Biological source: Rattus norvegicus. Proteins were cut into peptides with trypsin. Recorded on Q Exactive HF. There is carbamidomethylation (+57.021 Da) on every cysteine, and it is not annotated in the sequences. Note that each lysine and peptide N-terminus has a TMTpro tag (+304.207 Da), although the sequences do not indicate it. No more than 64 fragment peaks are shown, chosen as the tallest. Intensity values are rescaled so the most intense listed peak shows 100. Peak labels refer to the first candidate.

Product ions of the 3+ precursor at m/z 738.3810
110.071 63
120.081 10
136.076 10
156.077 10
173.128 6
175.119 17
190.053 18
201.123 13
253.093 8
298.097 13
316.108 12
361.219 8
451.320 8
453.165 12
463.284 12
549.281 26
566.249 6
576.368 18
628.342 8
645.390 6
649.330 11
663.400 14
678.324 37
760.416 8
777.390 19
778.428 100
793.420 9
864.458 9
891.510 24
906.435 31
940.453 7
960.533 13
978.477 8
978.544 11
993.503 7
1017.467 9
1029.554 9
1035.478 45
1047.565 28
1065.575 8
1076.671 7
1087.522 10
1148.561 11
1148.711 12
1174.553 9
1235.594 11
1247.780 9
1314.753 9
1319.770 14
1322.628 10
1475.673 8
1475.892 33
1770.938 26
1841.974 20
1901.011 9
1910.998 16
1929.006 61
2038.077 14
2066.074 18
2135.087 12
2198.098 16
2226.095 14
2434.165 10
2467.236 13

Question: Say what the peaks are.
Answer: 173.13 = internal SL-28 | 175.12 = y1 | 201.12 = internal SL | 361.22 = y3 | 463.28 = b2 | 549.28 = y5 | 576.37 = b3 | 645.39 = b4-18 | 663.40 = b4 | 678.32 = y6 | 760.42 = b5-18 | 777.39 = y7 | 778.43 = b5 | 891.51 = b6 | 906.44 = y8 | 960.53 = b7-18 | 978.54 = b7 | 1017.47 = y9-18 | 1035.48 = y9 | 1047.57 = b8-18 | 1065.58 = b8 | 1148.56 = y10 | 1235.59 = y11 | 1322.63 = y12

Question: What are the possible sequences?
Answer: ASLSDLSSLEEVEGMSVR [near certain]